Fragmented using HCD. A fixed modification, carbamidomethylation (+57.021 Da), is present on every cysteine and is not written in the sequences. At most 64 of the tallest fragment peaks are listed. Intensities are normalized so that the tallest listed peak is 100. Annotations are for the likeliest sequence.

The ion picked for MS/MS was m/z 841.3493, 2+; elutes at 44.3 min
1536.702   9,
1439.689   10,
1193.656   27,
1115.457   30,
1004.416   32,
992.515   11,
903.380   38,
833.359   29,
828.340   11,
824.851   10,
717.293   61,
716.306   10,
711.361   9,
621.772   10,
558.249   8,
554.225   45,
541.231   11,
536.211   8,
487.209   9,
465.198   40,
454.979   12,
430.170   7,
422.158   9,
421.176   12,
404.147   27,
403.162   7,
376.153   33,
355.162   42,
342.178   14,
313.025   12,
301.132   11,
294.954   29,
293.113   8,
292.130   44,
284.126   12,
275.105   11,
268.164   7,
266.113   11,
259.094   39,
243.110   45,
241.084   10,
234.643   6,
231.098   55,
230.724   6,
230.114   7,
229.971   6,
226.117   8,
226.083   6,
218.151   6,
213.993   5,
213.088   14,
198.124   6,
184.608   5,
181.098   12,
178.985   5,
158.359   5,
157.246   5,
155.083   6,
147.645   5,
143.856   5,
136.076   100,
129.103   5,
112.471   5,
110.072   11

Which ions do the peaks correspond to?
| m/z | ion |
|---|---|
| 231.098 | y2 +PN[Deamidated] |
| 554.225 | y5 +HEG |
| 717.293 | y6 +Y |
| 1004.416 | y8 +TW |
| 259.094 | b2 +EE |
| 422.158 | b3 +Y |
| 213.088 | y2-H2O |
| 536.211 | y5-H2O |
| 1115.457 | y9-NH3 |
| 621.772 | y10-H2O++ |
| 241.084 | b2-H2O |
| 404.147 | b3-H2O |
| 155.083 | internal GP |
| 230.114 | internal QT |
| 266.113 | internal EGP-H2O |
| 275.105 | internal EY-H2O |
| 284.126 | internal EGP |
| 292.130 | internal YQ |
| 293.113 | internal EY |
| 301.132 | internal YH |
| 403.162 | internal EYQ-H2O |
| 421.176 | internal EYQ |
| 487.209 | internal WYH |
| 110.072 | imm H |
| 136.076 | imm Y |

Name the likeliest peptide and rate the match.
EEYQQTWYHEGPN[Deamidated] (99%)

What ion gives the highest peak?
That's imm Y at m/z 136.076, in other words the immonium ion of tyrosine.